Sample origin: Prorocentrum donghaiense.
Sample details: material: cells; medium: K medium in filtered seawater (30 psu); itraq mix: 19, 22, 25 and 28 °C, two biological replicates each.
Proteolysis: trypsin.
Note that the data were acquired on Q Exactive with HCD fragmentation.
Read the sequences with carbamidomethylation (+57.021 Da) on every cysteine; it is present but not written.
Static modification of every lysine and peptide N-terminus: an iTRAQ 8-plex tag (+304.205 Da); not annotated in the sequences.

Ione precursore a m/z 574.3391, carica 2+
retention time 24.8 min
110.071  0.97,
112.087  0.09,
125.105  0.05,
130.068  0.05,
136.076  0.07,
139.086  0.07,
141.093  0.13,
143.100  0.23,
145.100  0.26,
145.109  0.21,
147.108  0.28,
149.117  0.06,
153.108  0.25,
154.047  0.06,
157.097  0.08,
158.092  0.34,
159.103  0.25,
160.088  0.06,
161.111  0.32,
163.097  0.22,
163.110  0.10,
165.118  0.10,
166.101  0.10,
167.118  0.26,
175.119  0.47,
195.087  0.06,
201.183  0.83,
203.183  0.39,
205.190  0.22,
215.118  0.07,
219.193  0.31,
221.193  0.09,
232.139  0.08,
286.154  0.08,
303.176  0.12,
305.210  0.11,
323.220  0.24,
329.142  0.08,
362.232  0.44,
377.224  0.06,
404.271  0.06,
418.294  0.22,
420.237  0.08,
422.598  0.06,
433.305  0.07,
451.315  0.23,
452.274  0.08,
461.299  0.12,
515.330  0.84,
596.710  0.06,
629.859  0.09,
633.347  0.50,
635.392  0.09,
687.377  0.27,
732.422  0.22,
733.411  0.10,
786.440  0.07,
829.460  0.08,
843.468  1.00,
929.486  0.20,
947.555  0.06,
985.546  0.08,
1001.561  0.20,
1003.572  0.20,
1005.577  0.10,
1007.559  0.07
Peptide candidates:
1. GVGDVLAGR, probability 99%
Modifications: only the fixed ones
Chemical formula: C42[13C]7H86N15[15N]O15
Mass error: -2.4 ppm
Explained intensity: 29%
Order not fixed by the main ion series: G3-D4
Assigned peaks: [(515.330, "y5"), (633.347, "b4"), (175.119, "y1"), (362.232, "b1"), (158.092, "y1-NH3"), (687.377, "y7"), (732.422, "b5"), (303.176, "y3"), (461.299, "b2"), (305.210, "intact tag"), (112.087, "R-NH3 immonium"), (286.154, "y3-NH3"), (232.139, "y2"), (786.440, "y8"), (433.305, "a2")]